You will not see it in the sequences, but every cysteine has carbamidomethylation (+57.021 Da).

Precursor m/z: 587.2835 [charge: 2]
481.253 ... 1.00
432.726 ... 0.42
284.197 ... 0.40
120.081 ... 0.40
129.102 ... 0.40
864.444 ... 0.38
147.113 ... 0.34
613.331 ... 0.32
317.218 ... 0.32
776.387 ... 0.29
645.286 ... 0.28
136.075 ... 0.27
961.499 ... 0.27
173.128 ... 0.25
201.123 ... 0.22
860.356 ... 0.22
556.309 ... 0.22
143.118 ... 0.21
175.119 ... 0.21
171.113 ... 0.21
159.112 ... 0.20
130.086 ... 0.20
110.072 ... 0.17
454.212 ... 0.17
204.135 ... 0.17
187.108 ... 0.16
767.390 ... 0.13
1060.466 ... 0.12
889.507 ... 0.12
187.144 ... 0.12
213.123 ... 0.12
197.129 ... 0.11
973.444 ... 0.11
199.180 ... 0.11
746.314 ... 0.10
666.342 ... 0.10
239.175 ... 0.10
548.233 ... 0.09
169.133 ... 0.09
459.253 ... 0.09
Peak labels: 120.08: imm F | 129.10: y1-H2O+ | 147.11: y1+ | 136.08: imm Y | 173.13: a2+ | 201.12: b2+ | 860.36: y6+ | 130.09: y1-NH3+ | 454.21: y3+ | 1060.47: y8+ | 973.44: y7+ | 746.31: y5+
Peptide call: LSLNYECFK
P(correct): 99%
Alternatives: -
Chemical formula: C53H80N12O16S; Calculated mass: 1172.5536 Da; Explained intensity: 30%; Cleavages seen: 6 of 8; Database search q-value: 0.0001; From protein: E3 ubiquitin-protein ligase listerin (Ltn1, Q6A009); Position in protein: 974-982; Observed mass: 1172.552 Da; Residues whose order the peaks leave open: Y5-E6, C7-F8

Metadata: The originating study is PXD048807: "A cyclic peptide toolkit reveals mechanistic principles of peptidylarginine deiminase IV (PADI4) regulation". Taxonomy: Mus musculus. Conditions of this sample: strain: E14 mouse embryonic stem cells; material: cell lysate; genotype: stable expression of human PADI4; extract: cyclic peptide pull-down. The digest was prepared with trypsin. Spectra were recorded on Q Exactive using HCD fragmentation.